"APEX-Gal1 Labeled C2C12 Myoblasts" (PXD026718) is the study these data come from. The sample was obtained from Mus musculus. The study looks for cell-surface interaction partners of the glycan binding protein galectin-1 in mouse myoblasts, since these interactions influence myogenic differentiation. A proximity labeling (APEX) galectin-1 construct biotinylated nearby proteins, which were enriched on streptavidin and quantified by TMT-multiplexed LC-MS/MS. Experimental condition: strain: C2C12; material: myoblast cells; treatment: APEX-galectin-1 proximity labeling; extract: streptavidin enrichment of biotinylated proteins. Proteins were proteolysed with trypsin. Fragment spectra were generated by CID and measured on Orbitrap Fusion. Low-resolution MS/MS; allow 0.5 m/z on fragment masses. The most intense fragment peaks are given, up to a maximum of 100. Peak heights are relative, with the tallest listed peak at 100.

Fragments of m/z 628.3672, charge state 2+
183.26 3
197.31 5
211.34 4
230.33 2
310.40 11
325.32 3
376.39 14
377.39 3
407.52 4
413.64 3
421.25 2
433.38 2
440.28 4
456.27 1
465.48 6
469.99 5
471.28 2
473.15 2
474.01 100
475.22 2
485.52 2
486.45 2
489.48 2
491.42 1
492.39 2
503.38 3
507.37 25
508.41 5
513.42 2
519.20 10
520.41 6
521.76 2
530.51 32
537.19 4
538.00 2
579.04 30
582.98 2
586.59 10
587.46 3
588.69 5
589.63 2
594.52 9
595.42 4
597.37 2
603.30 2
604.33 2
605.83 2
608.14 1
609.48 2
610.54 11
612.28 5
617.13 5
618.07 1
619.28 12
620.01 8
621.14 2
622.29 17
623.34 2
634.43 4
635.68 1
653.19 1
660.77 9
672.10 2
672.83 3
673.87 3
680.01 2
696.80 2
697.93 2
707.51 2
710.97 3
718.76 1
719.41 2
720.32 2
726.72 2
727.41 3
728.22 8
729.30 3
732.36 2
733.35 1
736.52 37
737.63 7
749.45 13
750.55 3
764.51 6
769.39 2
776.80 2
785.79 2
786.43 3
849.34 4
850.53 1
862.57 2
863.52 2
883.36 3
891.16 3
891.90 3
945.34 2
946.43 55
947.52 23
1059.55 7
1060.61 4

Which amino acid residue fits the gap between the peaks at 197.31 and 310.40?
Observed 113.09, residue mass 113.08, matched to leucine or isoleucine (L/I).

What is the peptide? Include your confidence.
{"VPLPINDMK[TMT6plex]": "firm"}

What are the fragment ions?
- 376.39: y_1
- 507.37: y_2
- 622.29: y_3
- 736.52: y_4
- 946.43: y_6
- 474.01: y_6++
- 1059.55: y_7
- 530.51: y_7++
- 579.04: y_8++
- 197.31: b_2
- 310.40: b_3
- 634.43: b_6
- 749.45: b_7
- 604.33: y_3-H2O
- 863.52: b_8-NH3
- 619.28: precursor-H2O++
- 377.39: y_1 iso1
- 508.41: y_2 iso1
- 623.34: y_3 iso1
- 737.63: y_4 iso1
- 750.55: b_7 iso1
- 947.52: y_6 iso1
- 1060.61: y_7 iso1

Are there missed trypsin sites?
It has none.

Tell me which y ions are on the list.
y1, y2, y3, y4, y6, y7 and y8.